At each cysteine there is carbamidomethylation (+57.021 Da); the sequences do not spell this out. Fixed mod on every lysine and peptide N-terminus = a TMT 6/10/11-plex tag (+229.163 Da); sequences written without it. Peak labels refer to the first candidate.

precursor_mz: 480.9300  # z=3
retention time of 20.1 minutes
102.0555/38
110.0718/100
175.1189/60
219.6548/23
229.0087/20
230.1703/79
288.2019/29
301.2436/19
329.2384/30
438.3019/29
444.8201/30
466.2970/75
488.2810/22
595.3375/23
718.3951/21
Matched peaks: 175.1189: y1 +R, 288.2019: y2 +I, 488.2810: y4 +AE, 718.3951: y6 +VM, 329.2384: b1 +V, 466.2970: b2 +H, 595.3375: b3 +E, 301.2436: a1, 438.3019: a2, 102.0555: imm(E), 110.0718: imm(H), 230.1703: tag ion
Top hit: VHEQVMAEIR
Confidence in the match: 99%
Chemical formula: C59[13C]4H106N17[15N]O18S; Monoisotopic mass: 1439.7758 Da; Bonds covered: 7 of 9; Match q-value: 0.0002

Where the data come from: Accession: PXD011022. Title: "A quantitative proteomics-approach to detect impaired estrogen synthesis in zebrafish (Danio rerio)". Species sampled: Danio rerio. Conditions of this sample: material: testis; time: 21 days exposure. Digestion was done with trypsin. Source instrument: Q Exactive.